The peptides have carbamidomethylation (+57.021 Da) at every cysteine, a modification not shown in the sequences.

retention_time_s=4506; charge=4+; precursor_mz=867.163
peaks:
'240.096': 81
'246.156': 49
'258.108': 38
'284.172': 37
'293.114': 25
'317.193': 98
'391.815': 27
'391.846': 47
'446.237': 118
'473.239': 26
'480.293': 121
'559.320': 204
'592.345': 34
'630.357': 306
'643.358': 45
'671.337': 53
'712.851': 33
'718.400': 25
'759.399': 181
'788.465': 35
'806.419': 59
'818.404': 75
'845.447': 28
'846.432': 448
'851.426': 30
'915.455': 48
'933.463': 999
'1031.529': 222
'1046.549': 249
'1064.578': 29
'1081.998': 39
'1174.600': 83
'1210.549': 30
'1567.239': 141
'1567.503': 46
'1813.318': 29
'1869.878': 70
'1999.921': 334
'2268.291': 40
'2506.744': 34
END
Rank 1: KANVEEFPLCVHMISDEYEQLSSEALEAAR (confidence 99%)
Molecular formula: C149H233N39O52S2 | Explained intensity: 76% | Measured neutral mass: 3464.623 Da | Residues the ladder does not order: K1-E6, L9-H12, M13-E17, A29-R30
Annotation: 240.096 = internal EQ-H2O | 246.156 = y2 | 258.108 = internal EQ | 293.114 = internal EY | 317.193 = y3 | 446.237 = y4 | 559.320 = y5 | 630.357 = y6 | 671.337 = b6 | 712.851 = b12^2 | 759.399 = y7 | 818.404 = b7 | 846.432 = y8 | 915.455 = b8 | 933.463 = y9 | 1046.549 = y10 | 1081.998 = b18^2 | 1174.600 = y11 | 1210.549 = b20^2 | 1999.921 = b17

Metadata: Organism(s): Schistosoma mansoni. Adult worms perfused from mice at 45 days, fixed in RNAlater, microdissected; sonicated, RapiGest denaturation, reduction/alkylation, trypsin digestion; nano-LC-MS/MS DDA on Q Exactive HF, Orbitrap Fusion (CID/HCD) or Q Exactive (geLC). The sample: material: esophageal fragment; time: adult, 45 days after mouse infection. The proteins underwent trypsin digestion.